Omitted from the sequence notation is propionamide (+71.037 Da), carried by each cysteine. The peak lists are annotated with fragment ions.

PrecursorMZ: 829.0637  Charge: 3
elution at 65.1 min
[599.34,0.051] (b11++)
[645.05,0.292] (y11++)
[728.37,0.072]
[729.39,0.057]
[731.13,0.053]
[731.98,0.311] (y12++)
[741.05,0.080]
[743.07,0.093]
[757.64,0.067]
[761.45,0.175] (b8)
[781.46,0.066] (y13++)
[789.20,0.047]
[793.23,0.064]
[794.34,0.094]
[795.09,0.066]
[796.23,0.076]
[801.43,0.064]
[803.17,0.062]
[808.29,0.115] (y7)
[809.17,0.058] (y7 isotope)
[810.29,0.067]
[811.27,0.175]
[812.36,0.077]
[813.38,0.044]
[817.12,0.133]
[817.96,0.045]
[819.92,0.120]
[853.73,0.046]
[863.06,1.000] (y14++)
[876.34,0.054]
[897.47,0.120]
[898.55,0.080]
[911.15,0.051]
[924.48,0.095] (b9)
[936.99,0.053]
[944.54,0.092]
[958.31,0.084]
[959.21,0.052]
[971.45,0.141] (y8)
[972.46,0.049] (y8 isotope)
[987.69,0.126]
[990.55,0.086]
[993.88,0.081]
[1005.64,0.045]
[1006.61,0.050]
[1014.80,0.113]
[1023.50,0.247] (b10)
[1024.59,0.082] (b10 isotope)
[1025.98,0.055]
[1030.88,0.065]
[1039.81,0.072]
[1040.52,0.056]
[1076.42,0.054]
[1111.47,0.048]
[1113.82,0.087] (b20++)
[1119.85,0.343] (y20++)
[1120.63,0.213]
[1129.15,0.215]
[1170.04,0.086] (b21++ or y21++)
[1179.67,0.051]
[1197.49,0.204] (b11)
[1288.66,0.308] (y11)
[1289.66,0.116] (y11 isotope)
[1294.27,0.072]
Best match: M(+15.99)VADASGIYVCPGYYNSSIFLK
Confidence: 90%
Mods: oxidation on M1 | Chemical formula: C113H169N25O34S2 | Theoretical neutral mass: 2484.1705 Da | Mass error: -0.5 ppm | Share of listed intensity explained: 52% | Bond coverage: 8 of 21 | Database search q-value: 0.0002 | Order not fixed by the main ion series: M1-V2, A3-I8, P12-Y14, N16-F20, L21-K22

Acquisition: Protease for the digest: trypsin. MS instrument: LTQ Orbitrap Velos | fragmentation: CID. Fragment masses are of low resolution, good to about 0.5 m/z.